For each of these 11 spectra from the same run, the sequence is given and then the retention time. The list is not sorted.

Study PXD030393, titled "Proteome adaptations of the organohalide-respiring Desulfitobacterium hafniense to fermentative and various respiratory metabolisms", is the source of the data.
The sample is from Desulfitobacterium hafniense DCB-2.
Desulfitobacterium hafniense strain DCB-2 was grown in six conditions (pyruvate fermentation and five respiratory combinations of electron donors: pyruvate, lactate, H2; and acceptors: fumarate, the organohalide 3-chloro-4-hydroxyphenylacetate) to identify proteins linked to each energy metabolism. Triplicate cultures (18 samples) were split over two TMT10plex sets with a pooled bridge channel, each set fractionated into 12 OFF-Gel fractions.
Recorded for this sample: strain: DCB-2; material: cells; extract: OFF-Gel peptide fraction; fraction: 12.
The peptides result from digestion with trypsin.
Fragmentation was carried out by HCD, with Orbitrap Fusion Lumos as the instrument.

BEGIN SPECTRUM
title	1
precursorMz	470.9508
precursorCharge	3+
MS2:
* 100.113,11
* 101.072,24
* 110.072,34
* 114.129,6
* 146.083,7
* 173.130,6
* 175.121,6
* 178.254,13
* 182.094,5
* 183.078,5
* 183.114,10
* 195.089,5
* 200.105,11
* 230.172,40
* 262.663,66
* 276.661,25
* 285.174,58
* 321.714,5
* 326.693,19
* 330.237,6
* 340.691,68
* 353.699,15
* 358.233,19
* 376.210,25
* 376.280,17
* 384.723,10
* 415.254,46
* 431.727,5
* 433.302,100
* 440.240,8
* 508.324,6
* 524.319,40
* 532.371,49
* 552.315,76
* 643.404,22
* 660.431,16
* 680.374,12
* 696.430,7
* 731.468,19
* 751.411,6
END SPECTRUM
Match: [TMT6plex]-QGHQAQVGK[TMT6plex]
Confidence in the match: high, 99%
Peaks accounted for: y1 at 376.28 | y2 at 433.30 | y3 at 532.37 | y4 at 660.43 | y5 at 731.47 | b1 at 358.23 | b2 at 415.25 | b3 at 552.32 | b3 2+ at 276.66 | b4 at 680.37 | b4 2+ at 340.69 | b5 at 751.41 | b5 2+ at 376.21 | b6 2+ at 440.24 | y4-NH3 at 643.40 | b6-NH3 2+ at 431.73 | a1 at 330.24 | a3 at 524.32 | internal GH at 195.09 | internal QA at 200.11 | imm(Q) at 101.07 | imm(H) at 110.07 | intact tag at 230.17
tR = 42.9 min

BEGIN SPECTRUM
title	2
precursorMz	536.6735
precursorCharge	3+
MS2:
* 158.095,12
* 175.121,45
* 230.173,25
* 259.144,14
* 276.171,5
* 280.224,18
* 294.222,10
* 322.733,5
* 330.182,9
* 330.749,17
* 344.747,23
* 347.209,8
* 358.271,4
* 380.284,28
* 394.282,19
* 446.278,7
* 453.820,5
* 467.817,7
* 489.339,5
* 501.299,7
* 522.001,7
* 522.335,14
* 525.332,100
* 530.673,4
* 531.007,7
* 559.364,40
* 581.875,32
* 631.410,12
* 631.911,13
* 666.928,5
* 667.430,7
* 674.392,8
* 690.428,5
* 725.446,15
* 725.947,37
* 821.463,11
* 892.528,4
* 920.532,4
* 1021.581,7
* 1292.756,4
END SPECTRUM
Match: [TMT6plex]-K[TMT6plex]TVFDLVATR
Confidence in the match: high, 99%
Peaks accounted for: y1 at 175.12 | y2 at 276.17 | y3 at 347.21 | y4 at 446.28 | y5 at 559.36 | y6 at 674.39 | y7 at 821.46 | y8 at 920.53 | y9 at 1021.58 | b1 2+ at 294.22 | b2 2+ at 344.75 | b3 2+ at 394.28 | b4 2+ at 467.82 | b5 2+ at 525.33 | b6 2+ at 581.88 | b7 2+ at 631.41 | b8 2+ at 666.93 | y1-NH3 at 158.10 | y2-NH3 at 259.14 | y3-NH3 at 330.18 | parent-H2O 3+ at 530.67 | intact tag at 230.17 | parent-H2O 3+ 13C at 531.01 | b7 2+ 13C at 631.91 | b8 2+ 13C at 667.43
tR = 91.0 min

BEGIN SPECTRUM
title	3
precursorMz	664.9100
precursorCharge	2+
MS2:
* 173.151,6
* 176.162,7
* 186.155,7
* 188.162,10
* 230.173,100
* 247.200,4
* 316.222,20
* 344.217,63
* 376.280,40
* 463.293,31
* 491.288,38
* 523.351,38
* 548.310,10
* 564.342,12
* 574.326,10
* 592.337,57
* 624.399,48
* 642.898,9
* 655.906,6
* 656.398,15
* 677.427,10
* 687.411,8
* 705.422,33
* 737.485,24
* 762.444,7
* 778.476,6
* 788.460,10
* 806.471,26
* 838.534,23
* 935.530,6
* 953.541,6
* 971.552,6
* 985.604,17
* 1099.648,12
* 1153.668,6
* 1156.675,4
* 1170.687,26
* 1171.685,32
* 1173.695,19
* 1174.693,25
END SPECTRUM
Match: [TMT6plex]-NFTLTFK[TMT6plex]
Confidence in the match: high, 99%
Peaks accounted for: y1 at 376.28 | y2 at 523.35 | y3 at 624.40 | y4 at 737.49 | y5 at 838.53 | y6 at 985.60 | b1 at 344.22 | b2 at 491.29 | b3 at 592.34 | b4 at 705.42 | b5 at 806.47 | b6 at 953.54 | b3-H2O at 574.33 | b4-H2O at 687.41 | b5-H2O at 788.46 | b6-H2O at 935.53 | a1 at 316.22 | a2 at 463.29 | a3 at 564.34 | a4 at 677.43 | a5 at 778.48 | parent-H2O 2+ at 655.91 | parent-NH3 2+ at 656.40 | intact tag at 230.17
tR = 97.3 min

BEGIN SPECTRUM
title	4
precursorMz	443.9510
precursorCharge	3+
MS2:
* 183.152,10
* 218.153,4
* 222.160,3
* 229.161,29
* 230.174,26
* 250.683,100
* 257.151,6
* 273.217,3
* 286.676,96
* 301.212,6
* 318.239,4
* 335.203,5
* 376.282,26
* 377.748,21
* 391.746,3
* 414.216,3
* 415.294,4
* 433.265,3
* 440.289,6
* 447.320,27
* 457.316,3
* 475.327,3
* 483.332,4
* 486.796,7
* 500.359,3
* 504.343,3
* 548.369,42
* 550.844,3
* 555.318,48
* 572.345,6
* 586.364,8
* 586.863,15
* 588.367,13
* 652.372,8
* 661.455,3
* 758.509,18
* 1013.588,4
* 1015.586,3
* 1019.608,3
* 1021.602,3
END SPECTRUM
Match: [TMT6plex]-ARDPITAK[TMT6plex]
Confidence in the match: high, 99%
Peaks accounted for: y1 at 376.28 | y2 at 447.32 | y3 at 548.37 | y4 at 661.46 | y5 at 758.51 | b1 at 301.21 | b2 at 457.32 | b2 2+ at 229.16 | b3 at 572.35 | b3 2+ at 286.68 | b4 2+ at 335.20 | b5 2+ at 391.75 | b2-NH3 at 440.29 | b3-NH3 at 555.32 | b4-NH3 at 652.37 | b6-H2O 2+ at 433.27 | a1 at 273.22 | intact tag at 230.17
tR = 56.6 min

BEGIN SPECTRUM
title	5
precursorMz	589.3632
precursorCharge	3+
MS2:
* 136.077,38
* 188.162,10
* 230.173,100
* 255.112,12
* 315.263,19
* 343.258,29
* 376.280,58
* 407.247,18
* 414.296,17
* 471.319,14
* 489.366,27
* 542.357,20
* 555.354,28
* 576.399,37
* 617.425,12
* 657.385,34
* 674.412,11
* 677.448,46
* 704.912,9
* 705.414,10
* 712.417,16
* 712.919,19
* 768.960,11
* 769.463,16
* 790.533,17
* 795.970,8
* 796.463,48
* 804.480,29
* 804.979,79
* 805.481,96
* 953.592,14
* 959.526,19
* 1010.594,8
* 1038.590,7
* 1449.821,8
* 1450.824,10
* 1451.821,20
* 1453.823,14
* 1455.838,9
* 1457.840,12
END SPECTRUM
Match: [TMT6plex]-LAGADRYLTSIK[TMT6plex]
Confidence in the match: high, 99%
Peaks accounted for: y1 at 376.28 | y2 at 489.37 | y3 at 576.40 | y4 at 677.45 | y5 at 790.53 | y6 at 953.59 | y7 2+ at 555.35 | y11 2+ at 712.42 | b1 at 343.26 | b2 at 414.30 | b3 at 471.32 | b4 at 542.36 | b5 at 657.39 | b6 2+ at 407.25 | b6-NH3 at 796.46 | b7-NH3 at 959.53 | a1 at 315.26 | imm(Y) at 136.08 | intact tag at 230.17 | y11 2+ 13C at 712.92
tR = 87.4 min

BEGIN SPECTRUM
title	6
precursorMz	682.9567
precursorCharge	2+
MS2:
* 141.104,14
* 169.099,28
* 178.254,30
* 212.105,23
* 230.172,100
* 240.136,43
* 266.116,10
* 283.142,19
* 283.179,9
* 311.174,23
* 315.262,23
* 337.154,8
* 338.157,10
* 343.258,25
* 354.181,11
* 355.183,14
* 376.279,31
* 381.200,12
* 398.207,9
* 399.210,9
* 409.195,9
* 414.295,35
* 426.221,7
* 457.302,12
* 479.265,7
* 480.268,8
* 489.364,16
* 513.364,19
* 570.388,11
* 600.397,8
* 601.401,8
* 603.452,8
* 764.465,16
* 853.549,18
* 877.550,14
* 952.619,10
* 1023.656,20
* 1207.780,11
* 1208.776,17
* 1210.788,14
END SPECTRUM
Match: [TMT6plex]-IAVSYLLK[TMT6plex]
Confidence in the match: high, 99%
Peaks accounted for: y1 at 376.28 | y2 at 489.36 | b1 at 343.26 | b2 at 414.30 | b3 at 513.36 | b4 at 600.40 | a1 at 315.26 | intact tag at 230.17
tR = 105.7 min

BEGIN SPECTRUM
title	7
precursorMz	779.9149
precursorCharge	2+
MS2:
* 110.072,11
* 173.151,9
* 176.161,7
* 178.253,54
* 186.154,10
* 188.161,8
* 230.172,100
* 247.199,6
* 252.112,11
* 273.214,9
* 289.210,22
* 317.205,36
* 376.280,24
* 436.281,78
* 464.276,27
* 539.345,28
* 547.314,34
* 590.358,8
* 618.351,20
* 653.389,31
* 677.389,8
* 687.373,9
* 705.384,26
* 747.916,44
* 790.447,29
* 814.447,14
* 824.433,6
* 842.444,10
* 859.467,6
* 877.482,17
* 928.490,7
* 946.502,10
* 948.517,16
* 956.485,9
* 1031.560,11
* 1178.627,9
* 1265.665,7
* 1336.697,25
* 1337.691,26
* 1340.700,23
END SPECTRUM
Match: [TMT6plex]-SFM[Oxidation]ASHNYK[TMT6plex]
Confidence in the match: high, 99%
Peaks accounted for: y1 at 376.28 | y2 at 539.35 | y3 at 653.39 | y4 at 790.45 | y5 at 877.48 | y6 at 948.52 | b1 at 317.21 | b2 at 464.28 | y5-H2O at 859.47 | y7-CH4SO at 1031.56 | y8-CH4SO at 1178.63 | b3-CH4SO at 547.31 | b4-CH4SO at 618.35 | b5-CH4SO at 705.38 | b6-CH4SO at 842.44 | b7-CH4SO at 956.49 | a1 at 289.21 | a2 at 436.28 | parent-CH4SO 2+ at 747.92 | imm(H) at 110.07 | intact tag at 230.17
tR = 57.0 min

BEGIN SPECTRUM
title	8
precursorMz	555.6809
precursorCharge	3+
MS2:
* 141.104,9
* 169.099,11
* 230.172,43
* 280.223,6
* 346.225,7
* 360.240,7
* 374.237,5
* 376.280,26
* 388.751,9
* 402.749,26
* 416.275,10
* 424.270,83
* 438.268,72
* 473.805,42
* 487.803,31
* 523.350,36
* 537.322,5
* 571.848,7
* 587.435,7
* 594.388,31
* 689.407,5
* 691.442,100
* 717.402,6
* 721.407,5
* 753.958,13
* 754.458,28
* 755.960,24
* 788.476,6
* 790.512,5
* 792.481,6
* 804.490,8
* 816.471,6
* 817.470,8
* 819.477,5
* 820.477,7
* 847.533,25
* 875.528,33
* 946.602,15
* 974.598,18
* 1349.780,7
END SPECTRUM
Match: [TMT6plex]-K[TMT6plex]C[Carbamidomethyl]GAVPAFK[TMT6plex]
Confidence in the match: high, 99%
Peaks accounted for: y1 at 376.28 | y2 at 523.35 | y3 at 594.39 | y4 at 691.44 | y4 2+ at 346.23 | y5 at 790.51 | b1 at 587.44 | b2 2+ at 374.24 | b3 at 804.49 | b3 2+ at 402.75 | b4 at 875.53 | b4 2+ at 438.27 | b5 at 974.60 | b5 2+ at 487.80 | b7 2+ at 571.85 | a4 at 847.53 | a5 at 946.60 | internal PA-CO at 141.10 | internal PA at 169.10 | intact tag at 230.17
tR = 70.0 min

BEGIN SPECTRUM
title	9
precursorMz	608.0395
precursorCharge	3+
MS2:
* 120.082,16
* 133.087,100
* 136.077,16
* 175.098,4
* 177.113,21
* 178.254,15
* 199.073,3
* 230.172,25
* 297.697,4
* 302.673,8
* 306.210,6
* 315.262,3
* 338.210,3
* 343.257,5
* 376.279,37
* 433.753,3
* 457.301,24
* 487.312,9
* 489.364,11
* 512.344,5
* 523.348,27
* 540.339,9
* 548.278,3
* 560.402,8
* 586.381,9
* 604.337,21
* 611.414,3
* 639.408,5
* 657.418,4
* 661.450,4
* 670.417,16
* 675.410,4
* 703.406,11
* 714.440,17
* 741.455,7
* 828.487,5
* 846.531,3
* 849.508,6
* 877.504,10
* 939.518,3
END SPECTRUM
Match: [TMT6plex]-SGLVAGYVGQTALK[TMT6plex]
Confidence in the match: high, 99%
Peaks accounted for: y1 at 376.28 | y2 at 489.36 | y3 at 560.40 | y4 at 661.45 | y6 at 846.53 | b3 at 487.31 | b4 at 586.38 | b5 at 657.42 | b6 at 714.44 | b7 at 877.50 | b5-H2O at 639.41 | a7 at 849.51 | imm(Y) at 136.08 | intact tag at 230.17
tR = 91.4 min

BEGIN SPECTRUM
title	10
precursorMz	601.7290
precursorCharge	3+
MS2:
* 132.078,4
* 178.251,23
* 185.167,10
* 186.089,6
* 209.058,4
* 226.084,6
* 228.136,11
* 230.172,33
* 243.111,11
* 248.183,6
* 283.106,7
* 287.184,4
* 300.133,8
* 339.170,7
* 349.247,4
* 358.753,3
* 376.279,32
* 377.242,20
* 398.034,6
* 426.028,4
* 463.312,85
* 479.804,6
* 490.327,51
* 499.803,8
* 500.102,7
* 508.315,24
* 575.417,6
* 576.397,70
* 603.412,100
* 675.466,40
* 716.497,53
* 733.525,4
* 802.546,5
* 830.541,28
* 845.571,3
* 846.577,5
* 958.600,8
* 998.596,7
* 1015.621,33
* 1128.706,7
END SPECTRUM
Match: [TMT6plex]-FLILNQGLVLSK[TMT6plex]
Confidence in the match: high, 99%
Peaks accounted for: y1 at 376.28 | y2 at 463.31 | y3 at 576.40 | y4 at 675.47 | y6 at 845.57 | b1 at 377.24 | b2 at 490.33 | b3 at 603.41 | b4 at 716.50 | b5 at 830.54 | b6 at 958.60 | b7 at 1015.62 | b8 at 1128.71 | b7-NH3 at 998.60 | a1 at 349.25 | a3 at 575.42 | a5 at 802.55 | internal QG at 186.09 | internal LN at 228.14 | internal NQ at 243.11 | internal NQG at 300.13 | intact tag at 230.17
tR = 119.7 min

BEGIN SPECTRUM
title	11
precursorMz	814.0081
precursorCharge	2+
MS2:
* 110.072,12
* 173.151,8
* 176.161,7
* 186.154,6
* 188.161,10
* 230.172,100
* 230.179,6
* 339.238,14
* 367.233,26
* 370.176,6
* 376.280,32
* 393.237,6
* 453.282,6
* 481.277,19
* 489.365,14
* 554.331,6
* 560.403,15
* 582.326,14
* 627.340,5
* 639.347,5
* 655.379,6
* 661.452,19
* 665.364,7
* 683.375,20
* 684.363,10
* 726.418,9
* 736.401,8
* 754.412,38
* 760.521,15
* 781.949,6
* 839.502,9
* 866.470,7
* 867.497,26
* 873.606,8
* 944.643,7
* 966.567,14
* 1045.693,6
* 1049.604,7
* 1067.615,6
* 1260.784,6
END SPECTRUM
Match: [TMT6plex]-HNTTAIVTALK[TMT6plex]
Confidence in the match: high, 99%
Peaks accounted for: y1 at 376.28 | y2 at 489.37 | y3 at 560.40 | y4 at 661.45 | y5 at 760.52 | y6 at 873.61 | y7 at 944.64 | y8 at 1045.69 | y10 at 1260.78 | b1 at 367.23 | b2 at 481.28 | b3 at 582.33 | b4 at 683.38 | b5 at 754.41 | b6 at 867.50 | b7 at 966.57 | b8 at 1067.62 | b4-H2O at 665.36 | b5-H2O at 736.40 | b8-H2O at 1049.60 | a1 at 339.24 | a2 at 453.28 | a3 at 554.33 | a4 at 655.38 | a5 at 726.42 | a6 at 839.50 | imm(H) at 110.07 | intact tag at 230.17
tR = 73.5 min